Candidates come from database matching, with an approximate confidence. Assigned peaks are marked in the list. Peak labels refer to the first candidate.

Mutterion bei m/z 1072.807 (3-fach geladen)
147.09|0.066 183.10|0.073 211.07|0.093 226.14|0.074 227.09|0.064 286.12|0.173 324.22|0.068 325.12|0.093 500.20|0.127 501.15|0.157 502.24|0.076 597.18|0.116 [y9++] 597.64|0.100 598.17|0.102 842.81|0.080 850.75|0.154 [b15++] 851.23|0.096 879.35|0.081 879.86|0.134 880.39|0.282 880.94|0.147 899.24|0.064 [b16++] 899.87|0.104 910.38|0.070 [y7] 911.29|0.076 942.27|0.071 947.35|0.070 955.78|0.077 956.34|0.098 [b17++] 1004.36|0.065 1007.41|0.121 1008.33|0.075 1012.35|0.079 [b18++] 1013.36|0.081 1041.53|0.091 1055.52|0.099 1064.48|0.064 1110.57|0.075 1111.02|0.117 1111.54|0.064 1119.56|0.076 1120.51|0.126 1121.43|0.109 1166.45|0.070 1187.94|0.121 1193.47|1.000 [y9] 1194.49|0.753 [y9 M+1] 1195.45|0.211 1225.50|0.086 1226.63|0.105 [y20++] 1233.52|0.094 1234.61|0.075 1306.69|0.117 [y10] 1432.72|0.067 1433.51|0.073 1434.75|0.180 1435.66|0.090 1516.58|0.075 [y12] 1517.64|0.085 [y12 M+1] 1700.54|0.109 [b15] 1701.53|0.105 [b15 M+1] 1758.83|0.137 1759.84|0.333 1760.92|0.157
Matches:
#1 NPDDDAHGPWC(+57.02)YTGNPLIPWDYC(+57.02)PISR [tentative, 60%]
Measured neutral mass: 3215.399 Da

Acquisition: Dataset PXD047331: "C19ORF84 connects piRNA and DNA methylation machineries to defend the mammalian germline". Taxon: Mus musculus. Protein digestion was performed with trypsin. Tandem mass spectra were obtained on Orbitrap Fusion Lumos by means of HCD fragmentation. Low-resolution MS/MS; allow 0.5 m/z on fragment masses.